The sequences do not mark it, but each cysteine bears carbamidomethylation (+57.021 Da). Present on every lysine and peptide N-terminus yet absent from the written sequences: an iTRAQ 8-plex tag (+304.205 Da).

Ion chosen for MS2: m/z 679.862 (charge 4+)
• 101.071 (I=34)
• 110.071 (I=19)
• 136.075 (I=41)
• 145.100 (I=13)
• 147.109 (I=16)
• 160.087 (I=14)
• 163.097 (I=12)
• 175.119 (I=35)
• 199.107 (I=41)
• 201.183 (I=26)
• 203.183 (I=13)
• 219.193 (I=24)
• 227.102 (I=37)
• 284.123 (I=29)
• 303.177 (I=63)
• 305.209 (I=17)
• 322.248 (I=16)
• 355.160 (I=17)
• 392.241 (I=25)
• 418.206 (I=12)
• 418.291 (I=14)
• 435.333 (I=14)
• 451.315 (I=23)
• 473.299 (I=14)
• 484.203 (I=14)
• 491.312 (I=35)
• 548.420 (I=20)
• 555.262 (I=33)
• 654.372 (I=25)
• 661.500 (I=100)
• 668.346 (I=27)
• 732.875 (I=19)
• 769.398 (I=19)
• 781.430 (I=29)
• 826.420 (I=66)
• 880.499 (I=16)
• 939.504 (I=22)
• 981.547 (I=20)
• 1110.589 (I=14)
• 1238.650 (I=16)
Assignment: SVYN[Deamidated]GLQALPEGAETVLIHDGAR picked at isotope +1
Estimated confidence: 0.90
Modified residues: deamidation on N4
Monoisotopic mass: 2714.4182 Da
Matched intensity: 69%
Bond coverage: 17 of 22
Neutral mass: 2715.419 Da (M+1 peak)
Order not fixed by the main ion series: Q7-L9, P10-E11, G12-A13, G21-A22
Assignments: 826.420: b5, 303.177: y3, 136.075: imm. Y, 199.107: internal PE-CO, 227.102: internal PE, 175.119: y1, 491.312: b2, 101.071: imm. Q, 555.262: y5, 781.430: y7, 284.123: internal PEG, 668.346: y6, 392.241: b1, 654.372: b3, 939.504: b6, 981.547: y9, 110.071: imm. H, 769.398: b4, 732.875: y14²⁺, 355.160: internal PEGA, 1238.650: y12, 880.499: y8, 1110.589: y10, 484.203: internal PEGAE, 473.299: b2-H2O, 418.206: y4

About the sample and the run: Taxonomy: Microcystis aeruginosa. Conditions of this sample: strain: FACHB-905; material: cells; medium: BG-11 with varied phosphorus; time: 7 days; mixed conditions: phosphorus 5.4 mg/L (2 replicates), 0.054 mg/L (3 replicates), 0 mg/L (3 replicates); fraction: SCX fraction 9. Enzymatic digestion was performed using trypsin. Peptides were fragmented with HCD and the spectra were recorded on Q Exactive HF.